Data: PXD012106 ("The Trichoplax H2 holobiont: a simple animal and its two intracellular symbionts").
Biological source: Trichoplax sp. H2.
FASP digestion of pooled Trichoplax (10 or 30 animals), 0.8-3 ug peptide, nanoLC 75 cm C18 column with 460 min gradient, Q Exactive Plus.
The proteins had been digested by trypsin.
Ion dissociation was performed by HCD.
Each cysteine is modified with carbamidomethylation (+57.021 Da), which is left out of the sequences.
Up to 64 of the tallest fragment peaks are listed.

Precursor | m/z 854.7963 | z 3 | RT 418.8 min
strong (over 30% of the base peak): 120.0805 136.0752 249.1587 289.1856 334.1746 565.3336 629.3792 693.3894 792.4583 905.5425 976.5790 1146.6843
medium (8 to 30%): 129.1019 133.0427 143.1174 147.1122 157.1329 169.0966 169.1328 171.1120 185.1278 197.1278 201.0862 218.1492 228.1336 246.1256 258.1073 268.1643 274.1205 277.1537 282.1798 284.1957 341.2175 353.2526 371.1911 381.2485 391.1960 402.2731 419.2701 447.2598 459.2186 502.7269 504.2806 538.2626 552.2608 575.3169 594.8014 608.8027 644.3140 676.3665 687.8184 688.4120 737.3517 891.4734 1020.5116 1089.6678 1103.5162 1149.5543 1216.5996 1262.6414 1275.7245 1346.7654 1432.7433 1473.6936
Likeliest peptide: VPAIKDGDFCLAEGIAIVQYLAAK (99%)
Modified residues: only the fixed ones | Calculated monoisotopic mass: 2561.3563 Da | Error: +4.2 ppm | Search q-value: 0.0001 | Stretches of unproven order: V1-P2, K5-C10
Annotated peaks:
F immonium: 120.0805
y1-H2O: 129.1019
C(cam) immonium: 133.0427
Y immonium: 136.0752
int. GI-CO: 143.1174
y1: 147.1122
int. AI-CO: 157.1329
int. PA: 169.0966
a2: 169.1328
int. GI: 171.1120
int. AI: 185.1278
b2: 197.1278
int. AE: 201.0862
y2: 218.1492
int. VQ: 228.1336
int. CL-CO: 246.1256
int. YL-CO: 249.1587
int. AEG: 258.1073
b3: 268.1643
int. CL: 274.1205
int. YL: 277.1537
int. PAI: 282.1798
int. AIV: 284.1957
y3: 289.1856
int. IVQ: 341.2175
a4: 353.2526
int. LAEG: 371.1911
b4: 381.2485
int. VQY: 391.1960
y4: 402.2731
int. IVQY: 504.2806
b10++: 552.2608
y5: 565.3336
b11++: 608.8027
y6-NH3: 676.3665
y6: 693.3894
b14++: 737.3517
y7: 792.4583
y8: 905.5425
y9: 976.5790
y10: 1089.6678
b10: 1103.5162
y11: 1146.6843
b11: 1216.5996
y12: 1275.7245
y13: 1346.7654
b14: 1473.6936